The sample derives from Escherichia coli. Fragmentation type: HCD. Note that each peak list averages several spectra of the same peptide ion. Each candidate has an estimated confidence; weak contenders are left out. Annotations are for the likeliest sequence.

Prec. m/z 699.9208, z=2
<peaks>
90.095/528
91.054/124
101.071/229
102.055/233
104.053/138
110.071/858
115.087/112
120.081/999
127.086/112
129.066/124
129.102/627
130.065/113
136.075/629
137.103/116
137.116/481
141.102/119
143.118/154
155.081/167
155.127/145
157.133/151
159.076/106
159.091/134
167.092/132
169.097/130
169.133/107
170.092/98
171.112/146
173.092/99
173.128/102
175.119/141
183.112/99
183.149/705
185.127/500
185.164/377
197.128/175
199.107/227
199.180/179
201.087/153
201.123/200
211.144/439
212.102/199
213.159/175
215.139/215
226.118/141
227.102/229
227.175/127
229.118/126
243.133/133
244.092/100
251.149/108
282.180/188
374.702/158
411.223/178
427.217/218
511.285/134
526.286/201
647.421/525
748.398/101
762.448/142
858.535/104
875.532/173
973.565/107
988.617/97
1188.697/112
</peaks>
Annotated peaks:
- 102.055: Imm-E
- 110.071: Imm-H
- 183.149: a2
- 185.127: y1
- 211.144: b2
- 282.180: b3
- 411.223: b4
- 647.421: y5
- 762.448: y6
- 875.532: y7
- 988.617: y8
- 1188.697: y10
ID: PLAEIIDHIIVR[Label:13C(6)15N(4)]
Certainty: 99%
Modified residues: a heavy SILAC label on R12 | Molecular formula: C58[13C]6H109N13[15N]4O17 | Theoretical neutral mass: 1397.8270 Da | Source protein: Iron-sulfur cluster repair protein YtfE (ytfE, P69506) | Order not fixed by the main ion series: P1-L2, H8-V11